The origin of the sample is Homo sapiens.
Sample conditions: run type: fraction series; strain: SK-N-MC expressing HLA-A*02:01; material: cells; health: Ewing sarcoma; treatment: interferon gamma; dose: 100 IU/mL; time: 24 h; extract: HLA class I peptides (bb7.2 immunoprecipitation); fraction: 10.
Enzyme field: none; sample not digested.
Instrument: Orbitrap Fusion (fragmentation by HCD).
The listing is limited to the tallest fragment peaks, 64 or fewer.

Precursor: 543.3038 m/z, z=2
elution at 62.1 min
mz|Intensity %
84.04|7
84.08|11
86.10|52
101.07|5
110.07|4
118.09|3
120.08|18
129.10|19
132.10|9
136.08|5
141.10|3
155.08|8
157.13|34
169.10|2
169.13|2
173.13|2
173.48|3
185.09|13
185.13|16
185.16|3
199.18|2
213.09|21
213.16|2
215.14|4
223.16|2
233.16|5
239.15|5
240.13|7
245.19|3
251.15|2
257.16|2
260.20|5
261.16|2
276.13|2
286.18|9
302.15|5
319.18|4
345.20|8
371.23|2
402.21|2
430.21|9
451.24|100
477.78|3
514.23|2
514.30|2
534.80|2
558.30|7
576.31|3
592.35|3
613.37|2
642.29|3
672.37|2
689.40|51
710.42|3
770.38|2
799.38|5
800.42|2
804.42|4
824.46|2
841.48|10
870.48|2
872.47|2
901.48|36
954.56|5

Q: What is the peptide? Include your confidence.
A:
#1 ALPDPGFQKI, near certain

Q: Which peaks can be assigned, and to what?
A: y8++ = 451.24; imm(L/I) = 86.10; y6 = 689.40; y8 = 901.48; a2 = 157.13; internal PD = 213.09; imm(F) = 120.08; b2 = 185.13; internal PD-CO = 185.09; imm(K-NH3) = 84.08; y1 = 132.10; internal PGFQ = 430.21; y6++ = 345.20; internal PG = 155.08; internal PGFQK = 558.30; imm(Q-NH3) = 84.04; internal PGF = 302.15; imm(Q) = 101.07; y2 = 260.20; y7 = 804.42; internal PDPGFQ = 642.29; y5 = 592.35; internal PDPGF = 514.23; internal FQ = 276.13; y6-NH3 = 672.37; internal QK = 257.16; y3-NH3 = 371.23

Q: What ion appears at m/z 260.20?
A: At m/z 260.20: y2, corresponding to the last 2 residues (KI), charge 1+.

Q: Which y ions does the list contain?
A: y1, y2, y5, y6, y7 and y8.